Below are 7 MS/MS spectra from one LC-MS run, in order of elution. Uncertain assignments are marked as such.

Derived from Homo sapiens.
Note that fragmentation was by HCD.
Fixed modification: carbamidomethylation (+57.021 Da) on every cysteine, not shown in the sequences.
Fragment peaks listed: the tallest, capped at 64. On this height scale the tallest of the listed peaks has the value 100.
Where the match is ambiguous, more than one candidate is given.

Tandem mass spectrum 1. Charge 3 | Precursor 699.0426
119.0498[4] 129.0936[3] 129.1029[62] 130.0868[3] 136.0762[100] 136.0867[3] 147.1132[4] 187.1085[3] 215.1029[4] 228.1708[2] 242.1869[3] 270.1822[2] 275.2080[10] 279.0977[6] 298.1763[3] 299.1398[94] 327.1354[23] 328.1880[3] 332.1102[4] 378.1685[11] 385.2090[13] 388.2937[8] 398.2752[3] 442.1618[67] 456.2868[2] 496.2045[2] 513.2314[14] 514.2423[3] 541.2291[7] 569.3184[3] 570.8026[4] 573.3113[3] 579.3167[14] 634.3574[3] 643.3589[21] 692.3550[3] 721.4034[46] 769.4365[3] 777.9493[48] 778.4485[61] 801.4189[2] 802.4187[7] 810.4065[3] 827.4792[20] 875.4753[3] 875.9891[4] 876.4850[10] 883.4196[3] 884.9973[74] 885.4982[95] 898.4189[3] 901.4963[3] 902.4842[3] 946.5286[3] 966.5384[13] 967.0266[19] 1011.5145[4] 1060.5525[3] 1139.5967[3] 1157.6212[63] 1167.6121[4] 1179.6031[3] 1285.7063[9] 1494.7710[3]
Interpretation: YYDVLGVKPNATQEELKK
Confidence in the match: almost certain
Fragment assignments: imm Y (136.0762), y16^2 13C (885.4982), a2 (299.1398), y16^2 (884.9973), b3 (442.1618), y10 (1157.6212), y1-H2O (129.1029), y14^2 13C (778.4485), y14^2 (777.9493), y13^2 (721.4034), b2 (327.1354), y11^2 (643.3589), y15^2 (827.4792), y10^2 (579.3167), y17^2 (966.5384), internal DVLG (385.2090), internal YDV (378.1685), y2 (275.2080), y16-NH3^2 (876.4850), y11 (1285.7063), y3 (388.2937), b4 (541.2291), internal YD (279.0977), y16-H2O^2 (875.9891), y1 (147.1132), internal DV (215.1029), y10-NH3^2 (570.8026), y10-H2O (1139.5967), y9 (1060.5525), y11-H2O^2 (634.3574), y7 (875.4753), internal DVL (328.1880), y1-NH3 (130.0868), b7 (810.4065), internal LK (242.1869), y14-NH3^2 (769.4365), internal DV-CO (187.1085), internal LGVK (398.2752), y8 (946.5286), internal VK (228.1708), internal VLG (270.1822)

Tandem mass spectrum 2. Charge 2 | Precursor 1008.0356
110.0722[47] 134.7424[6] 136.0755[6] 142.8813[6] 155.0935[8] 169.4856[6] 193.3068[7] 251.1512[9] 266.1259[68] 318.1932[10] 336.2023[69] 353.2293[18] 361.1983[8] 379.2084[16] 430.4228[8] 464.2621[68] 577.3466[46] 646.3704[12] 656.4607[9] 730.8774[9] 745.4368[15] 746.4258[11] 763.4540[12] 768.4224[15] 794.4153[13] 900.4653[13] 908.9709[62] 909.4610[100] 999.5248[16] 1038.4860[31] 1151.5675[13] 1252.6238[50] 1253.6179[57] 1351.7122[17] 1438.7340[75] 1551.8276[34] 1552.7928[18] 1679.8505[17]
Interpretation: VVHQLSVTLEDLYNGVTK
Confidence in the match: highly likely
Fragment assignments: y8 (909.4610), y13 (1438.7340), b3 (336.2023), b4 (464.2621), internal HQ (266.1259), y16^2 (908.9709), y11 13C (1253.6179), y11 (1252.6238), imm H (110.0722), b5 (577.3466), y14 (1551.8276), y12 (1351.7122), p-NH3^2 (999.5248), internal HQL (379.2084), b7-H2O (745.4368), y16-NH3^2 (900.4653), b6-H2O (646.3704), b7 (763.4540), b7-NH3 (746.4258), b3-H2O (318.1932), imm Y (136.0755)

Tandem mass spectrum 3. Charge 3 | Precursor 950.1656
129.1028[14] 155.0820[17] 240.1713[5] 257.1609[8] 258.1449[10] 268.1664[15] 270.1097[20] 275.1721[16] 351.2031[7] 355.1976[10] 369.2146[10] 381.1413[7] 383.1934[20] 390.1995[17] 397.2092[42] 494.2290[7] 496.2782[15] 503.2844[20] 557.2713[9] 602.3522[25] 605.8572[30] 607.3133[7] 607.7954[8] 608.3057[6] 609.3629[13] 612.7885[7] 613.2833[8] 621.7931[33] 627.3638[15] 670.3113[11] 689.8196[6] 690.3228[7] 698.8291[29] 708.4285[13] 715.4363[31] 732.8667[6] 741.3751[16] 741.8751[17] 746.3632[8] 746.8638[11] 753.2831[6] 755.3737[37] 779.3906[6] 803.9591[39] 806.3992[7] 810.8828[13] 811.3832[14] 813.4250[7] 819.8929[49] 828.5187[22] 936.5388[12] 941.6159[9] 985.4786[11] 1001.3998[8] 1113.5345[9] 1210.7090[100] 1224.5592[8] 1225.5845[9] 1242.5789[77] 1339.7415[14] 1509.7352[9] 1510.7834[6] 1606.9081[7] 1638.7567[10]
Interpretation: KITFHGEGDQEPGLEPGDIIIVLDQK
Confidence in the match: almost certain
Fragment assignments: y11 (1210.7090), b11 (1242.5789), b15^2 (819.8929), internal EPGL (397.2092), y15^2 (803.9591), b14^2 (755.3737), b11^2 (621.7931), y6 (715.4363), y11^2 (605.8572), b13^2 (698.8291), y5 (602.3522), y7 (828.5187), internal PGDI (383.1934), internal PGD (270.1097), y4 (503.2844), internal PG (155.0820), y3 (390.1995), y2 (275.1721), b5 (627.3638), internal PGDII (496.2782), internal PGL (268.1664), y1-H2O (129.1028), y12 (1339.7415), b15-NH3^2 (811.3832), internal PGDIII (609.3629), b15-H2O^2 (810.8828), b14-NH3^2 (746.8638), b9 (985.4786), y2-NH3 (258.1449), b14 (1509.7352), b10^2 (557.2713), b10 (1113.5345), b14-H2O^2 (746.3632), y2-H2O (257.1609), b11-NH3^2 (613.2833), b11-H2O (1224.5592), b13-NH3^2 (690.3228), b11-H2O^2 (612.7885), y15 (1606.9081), b7 (813.4250), b13-H2O^2 (689.8196)

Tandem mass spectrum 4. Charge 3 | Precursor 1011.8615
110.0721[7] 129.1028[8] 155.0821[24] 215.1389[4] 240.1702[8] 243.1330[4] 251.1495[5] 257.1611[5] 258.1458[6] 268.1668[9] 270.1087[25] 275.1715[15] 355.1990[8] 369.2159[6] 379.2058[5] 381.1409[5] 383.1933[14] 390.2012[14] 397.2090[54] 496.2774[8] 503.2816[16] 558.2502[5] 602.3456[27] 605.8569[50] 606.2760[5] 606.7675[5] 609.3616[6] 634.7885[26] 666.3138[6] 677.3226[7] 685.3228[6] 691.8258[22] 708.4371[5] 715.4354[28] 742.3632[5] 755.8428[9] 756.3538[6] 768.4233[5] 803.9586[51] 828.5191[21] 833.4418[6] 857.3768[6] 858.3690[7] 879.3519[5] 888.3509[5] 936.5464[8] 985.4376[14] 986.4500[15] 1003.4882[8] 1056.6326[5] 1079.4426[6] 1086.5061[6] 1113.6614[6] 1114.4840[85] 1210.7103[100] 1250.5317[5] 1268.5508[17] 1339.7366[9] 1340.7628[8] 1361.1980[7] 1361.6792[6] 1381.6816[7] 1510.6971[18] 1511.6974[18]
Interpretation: GQKITFHGEGDQEPGLEPGDIIIVLDQK
Confidence in the match: highly likely
Fragment assignments: y11 (1210.7103), internal EPGL (397.2090), y15^2 (803.9586), y11^2 (605.8569), y6 (715.4354), y5 (602.3456), internal PGD (270.1087), y7 (828.5191), y4 (503.2816), y2 (275.1715), internal PGDI (383.1933), y3 (390.2012), internal PGL (268.1668), y12 (1339.7366), y1-H2O (129.1028), internal PGDII (496.2774), imm H (110.0721), internal PGDIII (609.3616), y10 (1113.6614), y2-NH3 (258.1458), y9 (1056.6326), y2-H2O (257.1611)

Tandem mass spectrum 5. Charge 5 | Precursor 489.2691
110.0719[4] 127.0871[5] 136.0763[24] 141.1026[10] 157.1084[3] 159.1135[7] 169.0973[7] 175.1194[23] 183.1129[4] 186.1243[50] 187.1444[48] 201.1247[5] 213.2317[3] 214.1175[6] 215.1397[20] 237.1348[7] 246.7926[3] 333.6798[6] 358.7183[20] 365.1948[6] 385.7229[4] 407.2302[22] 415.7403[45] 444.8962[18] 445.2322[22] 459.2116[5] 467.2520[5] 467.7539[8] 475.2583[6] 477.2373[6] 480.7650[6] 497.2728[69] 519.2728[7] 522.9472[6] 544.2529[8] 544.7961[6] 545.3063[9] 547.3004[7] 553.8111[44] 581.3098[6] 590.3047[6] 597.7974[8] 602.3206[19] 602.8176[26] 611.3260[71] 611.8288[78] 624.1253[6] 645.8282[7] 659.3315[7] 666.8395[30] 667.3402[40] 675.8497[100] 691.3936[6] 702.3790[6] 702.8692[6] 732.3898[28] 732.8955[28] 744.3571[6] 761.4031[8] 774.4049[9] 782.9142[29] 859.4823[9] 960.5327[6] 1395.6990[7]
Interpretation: NVVHQLSVTLEDLYN[+0.9840]GVTKKLA
Confidence in the match: about even
Fragment assignments: y11^2 (611.8288), a2 (186.1243), y12-H2O^2 (667.3402), y13^2 (732.8955), b11-NH3^2 13C (602.8176), imm Y (136.0763), b11-NH3^2 (602.3206), y14-H2O^2 (774.4049), b8-H2O (859.4823), b7-NH3 (761.4031), b12-H2O^2 (659.3315), internal VHQ (365.1948), b9-H2O^2 (480.7650), b9-H2O (960.5327), b6 (691.3936), b2 (214.1175), internal TLED (459.2116), imm H (110.0719)

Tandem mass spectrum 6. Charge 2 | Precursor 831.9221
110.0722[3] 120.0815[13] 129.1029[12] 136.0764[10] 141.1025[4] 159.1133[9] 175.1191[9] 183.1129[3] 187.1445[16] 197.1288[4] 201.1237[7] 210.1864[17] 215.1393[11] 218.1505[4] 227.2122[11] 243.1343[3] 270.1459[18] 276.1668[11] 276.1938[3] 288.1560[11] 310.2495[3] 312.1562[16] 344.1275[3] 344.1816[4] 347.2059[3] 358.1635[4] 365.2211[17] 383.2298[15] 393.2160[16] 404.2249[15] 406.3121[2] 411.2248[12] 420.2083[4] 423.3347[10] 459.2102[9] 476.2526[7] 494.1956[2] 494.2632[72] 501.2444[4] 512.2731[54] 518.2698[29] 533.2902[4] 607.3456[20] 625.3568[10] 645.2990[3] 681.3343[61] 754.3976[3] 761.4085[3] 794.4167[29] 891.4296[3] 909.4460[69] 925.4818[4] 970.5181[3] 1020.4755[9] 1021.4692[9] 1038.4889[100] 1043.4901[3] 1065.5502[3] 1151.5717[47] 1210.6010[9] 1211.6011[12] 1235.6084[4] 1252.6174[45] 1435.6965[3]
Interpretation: [-17.0265]-QLSVTLEDLYNGATR
Confidence in the match: almost certain
Fragment assignments: y9 (1038.4889), b5-H2O (494.2632), y8 (909.4460), y6 (681.3343), b5 (512.2731), y10 (1151.5717), y11 (1252.6174), y7 (794.4167), y5 (518.2698), b6-H2O (607.3456), internal SVT-H2O (270.1459), internal TL-CO (187.1445), b3 (312.1562), b4-H2O (393.2160), y4 (404.2249), a4 (383.2298), b4 (411.2248), internal TL (215.1393), internal SVT (288.1560), y2 (276.1668), imm Y (136.0764), b6 (625.3568), y9-NH3 (1021.4692), internal TLED (459.2102), y9-H2O (1020.4755), y1 (175.1191), internal LS (201.1237), y5-NH3 (501.2444), internal LED (358.1635), a2 (197.1288), internal TLE (344.1816), internal LS-H2O (183.1129), internal LE (243.1343), y3 (347.2059), b7 (754.3976), y8-H2O (891.4296)

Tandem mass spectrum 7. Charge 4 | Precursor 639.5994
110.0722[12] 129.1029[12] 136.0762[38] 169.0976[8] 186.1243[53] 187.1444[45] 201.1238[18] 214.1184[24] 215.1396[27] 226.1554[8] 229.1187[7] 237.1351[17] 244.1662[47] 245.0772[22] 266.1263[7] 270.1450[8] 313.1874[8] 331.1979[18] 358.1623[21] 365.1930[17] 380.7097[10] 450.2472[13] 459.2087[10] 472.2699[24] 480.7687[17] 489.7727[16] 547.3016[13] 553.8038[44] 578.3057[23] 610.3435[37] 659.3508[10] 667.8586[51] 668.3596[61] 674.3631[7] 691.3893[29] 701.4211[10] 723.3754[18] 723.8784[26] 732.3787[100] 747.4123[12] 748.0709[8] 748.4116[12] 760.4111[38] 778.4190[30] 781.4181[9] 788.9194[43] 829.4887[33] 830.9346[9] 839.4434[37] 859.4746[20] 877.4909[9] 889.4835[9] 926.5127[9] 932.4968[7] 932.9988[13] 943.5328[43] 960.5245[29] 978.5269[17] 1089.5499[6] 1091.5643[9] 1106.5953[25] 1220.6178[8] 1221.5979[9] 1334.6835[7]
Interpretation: NVVHQLSVTLEDLYN[+0.9840]GATRKLAL
Confidence in the match: highly likely
Fragment assignments: b12^2 (668.3596), a2 (186.1243), imm Y (136.0762), b7-H2O (760.4111), b7 (778.4190), b6 (691.3893), b9-H2O (960.5245), y13-H2O^2 (723.8784), b2 (214.1184), b5 (578.3057), internal LED (358.1623), b8-H2O (859.4746), internal VHQ (365.1930), b9 (978.5269), b9-H2O^2 (480.7687), b9^2 (489.7727), y17^2 (932.9988), b4 (450.2472), y20^3 (748.4116), imm H (110.0722), b12-H2O^2 (659.3508), b7-H2O^2 (380.7097), internal TLED (459.2087), b8 (877.4909), y16^2 (889.4835), y21^3 (781.4181), b3 (313.1874), b6-NH3 (674.3631)